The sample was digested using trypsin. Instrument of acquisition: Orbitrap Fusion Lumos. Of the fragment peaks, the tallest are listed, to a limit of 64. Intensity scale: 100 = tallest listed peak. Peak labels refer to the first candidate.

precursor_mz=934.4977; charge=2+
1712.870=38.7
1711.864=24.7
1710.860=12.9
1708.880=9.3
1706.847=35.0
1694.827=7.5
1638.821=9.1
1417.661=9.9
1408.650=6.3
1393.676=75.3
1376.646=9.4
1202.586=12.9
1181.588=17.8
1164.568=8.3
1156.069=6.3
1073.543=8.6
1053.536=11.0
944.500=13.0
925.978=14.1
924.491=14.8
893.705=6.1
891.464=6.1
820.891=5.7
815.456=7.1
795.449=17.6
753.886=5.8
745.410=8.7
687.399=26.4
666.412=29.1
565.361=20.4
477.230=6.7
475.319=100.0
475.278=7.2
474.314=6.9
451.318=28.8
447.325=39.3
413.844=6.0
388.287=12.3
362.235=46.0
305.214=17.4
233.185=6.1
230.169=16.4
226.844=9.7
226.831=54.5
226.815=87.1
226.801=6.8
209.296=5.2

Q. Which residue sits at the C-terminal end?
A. Lysine, K.

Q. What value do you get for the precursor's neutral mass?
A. First m/z − 1.00728, then × 2: 1866.981 Da.

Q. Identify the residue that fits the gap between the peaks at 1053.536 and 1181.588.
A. It works out to 128.052, which fits glutamine (Q) (residue mass 128.059).

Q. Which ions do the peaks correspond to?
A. 451.318 is y1 +K(tmtpro); 565.361 is y2 +N; 666.412 is y3 +T; 795.449 is y4 +E; 924.491 is y5 +E; 1053.536 is y6 +E; 1181.588 is y7 +Q; 1393.676 is y9 +PD; 753.886 is y10^2 +I; 362.235 is b1 +(tmtpro)-G; 475.319 is b2 +I; 687.399 is b4 +PD; 815.456 is b5 +Q; 944.500 is b6 +E; 1073.543 is b7 +E; 1202.586 is b8 +E; 1417.661 is b10 +TN; 1164.568 is y7-NH3; 1376.646 is y9-NH3; 447.325 is a2; 925.978 is precursor-NH3^2; 305.214 is whole tag

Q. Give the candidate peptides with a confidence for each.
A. (tmtpro)-GIPDQEEETNK(tmtpro)
Chance of being right: 99%

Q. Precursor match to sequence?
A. Calculated m/z 934.4983 implies an error of -0.6 ppm.

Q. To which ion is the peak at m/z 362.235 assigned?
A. You are looking at b1 at m/z 362.235, which corresponds to the first residue (G), charge 1+.

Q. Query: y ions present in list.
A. y1, y2, y3, y4, y5, y6, y7, y9 and y10.